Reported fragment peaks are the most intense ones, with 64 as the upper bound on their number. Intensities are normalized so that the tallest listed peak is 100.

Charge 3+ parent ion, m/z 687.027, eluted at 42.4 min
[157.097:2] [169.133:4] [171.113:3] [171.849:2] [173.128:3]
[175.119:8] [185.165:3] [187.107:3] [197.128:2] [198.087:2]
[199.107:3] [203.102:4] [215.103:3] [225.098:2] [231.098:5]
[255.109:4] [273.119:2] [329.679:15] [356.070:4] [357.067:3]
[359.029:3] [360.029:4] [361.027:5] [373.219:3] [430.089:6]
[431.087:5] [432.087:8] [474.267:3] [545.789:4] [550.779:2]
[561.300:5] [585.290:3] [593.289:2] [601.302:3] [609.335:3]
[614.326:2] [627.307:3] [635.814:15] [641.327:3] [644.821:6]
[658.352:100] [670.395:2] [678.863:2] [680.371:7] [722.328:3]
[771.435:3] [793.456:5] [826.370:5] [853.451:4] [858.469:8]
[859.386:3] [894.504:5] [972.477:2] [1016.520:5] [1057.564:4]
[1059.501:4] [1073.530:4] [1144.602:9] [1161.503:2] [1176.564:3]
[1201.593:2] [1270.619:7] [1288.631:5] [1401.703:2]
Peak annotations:
| m/z | ion |
|---|---|
| 175.12 | y1 +R |
| 373.22 | y3 +PT |
| 474.27 | y4 +T |
| 561.30 | y5 +S |
| 658.35 | y6 +P |
| 329.68 | y6 2+ |
| 771.44 | y7 +I |
| 858.47 | y8 +S |
| 199.11 | b2 +TP |
| 853.45 | b8 |
| 1016.52 | b9 +Y |
| 1073.53 | b10 +G |
| 1201.59 | b11 +Q |
| 601.30 | b11 2+ |
| 1288.63 | b12 +S |
| 644.82 | b12 2+ |
| 1401.70 | b13 +I |
| 641.33 | y6-NH3 |
| 1270.62 | b12-H2O |
| 635.81 | b12-H2O 2+ |
| 171.11 | a2 |
| 225.10 | int. HS |
| 255.11 | int. GQS-H2O |
| 273.12 | int. GQS |
Possible sequences:
1) TPGILHSFYGQSIPSTPTR, 99%
Modifications: none
Formula: C93H143N25O28
Monoisotopic mass: 2058.0534 Da
Backbone bonds with an ion: 11 of 18
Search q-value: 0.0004
Neutral mass: 2058.059 Da

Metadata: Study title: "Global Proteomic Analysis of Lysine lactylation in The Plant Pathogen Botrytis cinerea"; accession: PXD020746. Experimental condition: organism: Botrytis cinerea; strain: B05.10; material: mycelium; genotype: wild type; medium: YEPD; extract: anti-lactyllysine enriched tryptic peptides. The digestion used trypsin. The instrument was Q Exactive HF, and the fragmentation method was HCD.